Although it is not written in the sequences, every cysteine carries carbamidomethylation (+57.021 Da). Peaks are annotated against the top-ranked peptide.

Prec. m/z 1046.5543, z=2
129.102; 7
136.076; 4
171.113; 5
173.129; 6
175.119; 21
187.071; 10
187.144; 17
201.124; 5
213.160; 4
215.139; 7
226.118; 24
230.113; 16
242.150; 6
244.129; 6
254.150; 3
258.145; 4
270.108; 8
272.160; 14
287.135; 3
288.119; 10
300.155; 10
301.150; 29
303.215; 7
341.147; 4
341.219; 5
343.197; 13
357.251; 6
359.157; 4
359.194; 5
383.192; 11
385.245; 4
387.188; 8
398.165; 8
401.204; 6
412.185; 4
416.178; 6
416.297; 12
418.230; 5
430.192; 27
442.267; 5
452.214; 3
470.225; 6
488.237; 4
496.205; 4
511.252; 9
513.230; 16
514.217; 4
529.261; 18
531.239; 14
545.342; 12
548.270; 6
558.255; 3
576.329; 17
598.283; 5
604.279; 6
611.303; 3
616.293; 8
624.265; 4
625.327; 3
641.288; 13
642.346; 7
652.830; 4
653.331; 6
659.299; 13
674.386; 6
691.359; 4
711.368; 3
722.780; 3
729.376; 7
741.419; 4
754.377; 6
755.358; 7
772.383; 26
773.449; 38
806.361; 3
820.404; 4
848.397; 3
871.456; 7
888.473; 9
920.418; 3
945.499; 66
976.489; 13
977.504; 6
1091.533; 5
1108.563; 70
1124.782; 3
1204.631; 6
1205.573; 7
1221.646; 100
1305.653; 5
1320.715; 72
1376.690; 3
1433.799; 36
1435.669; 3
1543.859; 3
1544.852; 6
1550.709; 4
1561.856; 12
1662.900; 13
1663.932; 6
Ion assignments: [(175.119, "y1"), (303.215, "y2"), (416.297, "y3"), (545.342, "y4"), (674.386, "y5"), (773.449, "y6"), (888.473, "y7"), (945.499, "y8"), (1108.563, "y9"), (1221.646, "y10"), (1320.715, "y11"), (1433.799, "y12"), (1561.856, "y13"), (1662.900, "y14"), (244.129, "b2"), (301.150, "b3"), (430.192, "b4"), (531.239, "b5"), (659.299, "b6"), (772.383, "b7"), (871.456, "b8"), (1091.533, "y9-NH3"), (1543.859, "y13-H2O"), (226.118, "b2-H2O"), (412.185, "b4-H2O"), (513.230, "b5-H2O"), (641.288, "b6-H2O"), (754.377, "b7-H2O"), (755.358, "b7-NH3"), (171.113, "LG internal"), (187.071, "GE internal"), (213.160, "LV internal"), (230.113, "TQ internal"), (242.150, "QL internal"), (270.108, "GET-H2O internal"), (288.119, "GET internal"), (300.155, "LGE internal"), (341.147, "ETQ-H2O internal"), (341.219, "QLV internal"), (343.197, "TQL internal"), (359.157, "ETQ internal"), (401.204, "LGET internal"), (416.178, "GETQ internal"), (442.267, "TQLV internal"), (136.076, "immonium Y")]
Possible sequences:
  [Carbamyl]-SLGETQLVLYGDVEELKR | 0.99
Calculated mass: 2091.0848 Da
Share of listed intensity explained: 70%
Bonds covered: 16 of 17
Protein: Cytoskeleton-associated protein 4 (CKAP4, Q07065)
Protein's organism: Homo sapiens
Measured neutral mass: 2091.094 Da
Order not fixed by the main ion series: S1-L2

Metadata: Taxonomy: Homo sapiens. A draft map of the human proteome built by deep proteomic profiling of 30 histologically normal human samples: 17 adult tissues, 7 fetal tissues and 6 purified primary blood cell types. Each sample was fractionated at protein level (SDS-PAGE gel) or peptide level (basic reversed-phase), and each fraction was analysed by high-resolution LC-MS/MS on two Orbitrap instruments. Conditions of this sample: clinical group: histologically normal; time: fetal; material: ovary; extract: basic reversed-phase peptide fractionation; method: basic reversed-phase fractionation, LTQ Orbitrap Elite; fraction: 11. Proteolysis was carried out with trypsin. How were the ions fragmented? By HCD.